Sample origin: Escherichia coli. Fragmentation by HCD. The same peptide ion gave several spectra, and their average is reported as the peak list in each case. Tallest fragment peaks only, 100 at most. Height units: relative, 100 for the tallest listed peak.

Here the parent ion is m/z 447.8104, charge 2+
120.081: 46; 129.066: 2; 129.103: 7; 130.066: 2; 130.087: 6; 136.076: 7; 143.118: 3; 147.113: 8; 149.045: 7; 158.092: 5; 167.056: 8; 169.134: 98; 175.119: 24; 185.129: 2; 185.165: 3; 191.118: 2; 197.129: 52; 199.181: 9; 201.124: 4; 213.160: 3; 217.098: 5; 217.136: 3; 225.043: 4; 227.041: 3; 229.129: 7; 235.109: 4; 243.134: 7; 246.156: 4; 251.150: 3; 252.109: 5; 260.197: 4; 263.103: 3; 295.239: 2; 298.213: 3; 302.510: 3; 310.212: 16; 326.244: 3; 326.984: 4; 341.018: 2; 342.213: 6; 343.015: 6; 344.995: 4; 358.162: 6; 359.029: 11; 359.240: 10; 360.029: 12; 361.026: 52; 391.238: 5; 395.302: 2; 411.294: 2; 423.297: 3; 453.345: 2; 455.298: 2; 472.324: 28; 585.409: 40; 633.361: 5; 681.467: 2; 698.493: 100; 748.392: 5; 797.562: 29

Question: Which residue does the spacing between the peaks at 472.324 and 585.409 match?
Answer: Here the gap is 113.085, a match for leucine or isoleucine (L/I) with its residue mass of 113.084.

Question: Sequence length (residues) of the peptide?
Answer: Residues: 8.

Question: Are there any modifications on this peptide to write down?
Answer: Modifications to report: none.

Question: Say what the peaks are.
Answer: 158.09 -> y1-NH3, 169.13 -> a2, 175.12 -> y1, 185.13 -> int IA, 185.17 -> int VL-CO, 197.13 -> b2, 213.16 -> int VL, 229.13 -> y2-NH3, 246.16 -> y2, 298.21 -> int LIA, 310.21 -> b3, 326.24 -> int VLL, 342.21 -> y3-NH3, 359.24 -> y3, 395.30 -> a4, 411.29 -> int LLIA, 423.30 -> b4, 453.35 -> int LLLI, 455.30 -> y4-NH3, 472.32 -> y4, 585.41 -> y5, 681.47 -> y6-NH3, 698.49 -> y6, 797.56 -> y7

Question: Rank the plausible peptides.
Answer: PVLLLIAR
Probability: 99%